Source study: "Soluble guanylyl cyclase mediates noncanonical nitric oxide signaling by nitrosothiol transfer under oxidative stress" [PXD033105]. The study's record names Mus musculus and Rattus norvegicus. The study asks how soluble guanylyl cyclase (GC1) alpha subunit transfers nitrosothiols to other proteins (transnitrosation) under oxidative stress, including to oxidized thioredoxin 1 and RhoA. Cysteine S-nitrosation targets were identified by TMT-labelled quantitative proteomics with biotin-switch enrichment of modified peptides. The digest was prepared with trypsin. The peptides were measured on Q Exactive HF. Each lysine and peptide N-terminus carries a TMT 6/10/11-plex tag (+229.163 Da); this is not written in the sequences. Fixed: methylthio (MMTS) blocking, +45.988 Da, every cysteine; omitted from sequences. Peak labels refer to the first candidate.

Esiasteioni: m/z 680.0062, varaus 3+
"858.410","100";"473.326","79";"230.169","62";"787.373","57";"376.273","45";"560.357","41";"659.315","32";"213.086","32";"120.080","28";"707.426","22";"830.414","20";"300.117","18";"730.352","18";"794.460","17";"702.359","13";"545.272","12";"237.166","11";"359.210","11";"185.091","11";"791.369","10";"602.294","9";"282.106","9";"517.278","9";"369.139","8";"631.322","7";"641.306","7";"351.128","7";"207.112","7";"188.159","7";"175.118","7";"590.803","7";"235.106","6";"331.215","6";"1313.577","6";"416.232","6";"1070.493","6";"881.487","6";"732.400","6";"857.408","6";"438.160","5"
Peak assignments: immonium F 120.080; internal-SP 185.091; internal-SF-CO 207.112; internal-PD 213.086; whole tag 230.169; internal-SF 235.106; y2++ 237.166; internal-PDS-H2O 282.106; internal-PDS 300.117; a1 331.215; b1 359.210; y1 376.273; b2 416.232; y2 473.326; a3 517.278; b3 545.272; y3 560.357; y9++ 590.803; b4 602.294; a5 631.322; b5-H2O 641.306; b5 659.315; a6 702.359; y4 707.426; b6 730.352; b7 787.373; y5 794.460; a8 830.414; b8 858.410; y6 881.487; b10 1070.493; b13-H2O 1313.577
Putative peptide: EGEGGAGAPDSSSFSPK (high)
Modifications: only the fixed ones | Precursor mass error: -4.4 ppm | Share of listed intensity explained: 93% | Bond coverage: 15 of 16 | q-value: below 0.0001 | Measured neutral mass: 2036.997 Da | Order taken from the database: P9-D10